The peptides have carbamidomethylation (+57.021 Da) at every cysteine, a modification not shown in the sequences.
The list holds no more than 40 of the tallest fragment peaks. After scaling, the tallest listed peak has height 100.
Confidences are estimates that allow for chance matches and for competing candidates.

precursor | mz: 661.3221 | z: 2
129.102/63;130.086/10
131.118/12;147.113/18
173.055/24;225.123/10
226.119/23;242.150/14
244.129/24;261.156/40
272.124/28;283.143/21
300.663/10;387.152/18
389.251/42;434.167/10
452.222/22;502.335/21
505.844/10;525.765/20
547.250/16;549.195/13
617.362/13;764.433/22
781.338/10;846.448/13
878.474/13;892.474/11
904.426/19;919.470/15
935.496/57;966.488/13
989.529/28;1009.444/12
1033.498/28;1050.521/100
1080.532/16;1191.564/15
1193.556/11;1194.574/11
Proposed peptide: DGVDGNFDIKNK - 99%
Modified residues: none
Chemical formula: C56H88N16O21
Calculated monoisotopic mass: 1320.6310 Da
Matched intensity: 63%
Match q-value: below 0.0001
Protein match: Candidate pectin or pectate lyase Polysaccharide lyase family 1 (Fjoh_2566, A5FGT3)
Location: 183-194
Precursor neutral mass: 1320.630 Da
Labelled peaks:
- y1, 147.11
- y2, 261.16
- y3, 389.25
- y4, 502.34
- y5, 617.36
- y6, 764.43
- y7, 878.47
- y8, 935.50
- y9, 1050.52
- y9^2+, 525.77
- b2, 173.06
- b3, 272.12
- b4, 387.15
- y1-H2O, 129.10
- y1-NH3, 130.09
- y9-NH3, 1033.50
- a3, 244.13
- int DGNF, 434.17

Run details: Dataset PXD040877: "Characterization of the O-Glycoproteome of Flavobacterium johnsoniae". The analysed material came from Flavobacterium johnsoniae UW101. Sample details: strain: UW101; extract: SDS-PAGE gel bands, trypsin digest. Digestion protease: trypsin. The mass spectrometer was Orbitrap Fusion Lumos.